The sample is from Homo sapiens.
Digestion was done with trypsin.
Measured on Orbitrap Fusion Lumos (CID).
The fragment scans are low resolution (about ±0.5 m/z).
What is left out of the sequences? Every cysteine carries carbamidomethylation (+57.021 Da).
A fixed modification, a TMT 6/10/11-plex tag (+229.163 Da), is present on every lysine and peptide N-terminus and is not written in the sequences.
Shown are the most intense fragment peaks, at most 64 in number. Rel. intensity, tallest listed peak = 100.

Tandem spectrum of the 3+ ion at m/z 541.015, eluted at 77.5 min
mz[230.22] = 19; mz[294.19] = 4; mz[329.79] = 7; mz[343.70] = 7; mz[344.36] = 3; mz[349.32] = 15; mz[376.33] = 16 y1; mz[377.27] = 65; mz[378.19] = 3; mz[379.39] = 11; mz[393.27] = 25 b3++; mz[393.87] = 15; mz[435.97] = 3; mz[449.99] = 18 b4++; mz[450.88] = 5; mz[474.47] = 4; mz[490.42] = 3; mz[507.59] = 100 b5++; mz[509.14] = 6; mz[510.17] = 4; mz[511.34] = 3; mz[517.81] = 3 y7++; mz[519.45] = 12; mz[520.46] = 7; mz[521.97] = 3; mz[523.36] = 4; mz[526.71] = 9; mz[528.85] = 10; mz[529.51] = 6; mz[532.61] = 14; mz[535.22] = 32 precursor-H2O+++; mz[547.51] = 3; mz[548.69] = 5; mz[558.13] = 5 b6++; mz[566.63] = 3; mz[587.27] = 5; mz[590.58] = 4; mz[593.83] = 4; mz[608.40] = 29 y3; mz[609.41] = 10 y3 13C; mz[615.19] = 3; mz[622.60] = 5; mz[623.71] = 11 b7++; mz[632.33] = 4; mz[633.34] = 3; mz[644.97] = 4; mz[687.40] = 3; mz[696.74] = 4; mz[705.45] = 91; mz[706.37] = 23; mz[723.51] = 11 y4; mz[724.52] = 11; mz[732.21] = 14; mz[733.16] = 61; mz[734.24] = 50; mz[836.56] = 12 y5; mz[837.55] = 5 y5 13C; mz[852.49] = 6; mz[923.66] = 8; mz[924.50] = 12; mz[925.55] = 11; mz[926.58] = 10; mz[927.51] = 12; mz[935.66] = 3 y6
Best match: KVVLDTMK (prob. 0.99)
PTMs: only the fixed ones
Chemical formula: C65[13C]12H136N13[15N]3O18S
Bonds covered: 7 of 7
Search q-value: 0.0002
Taxon: Homo sapiens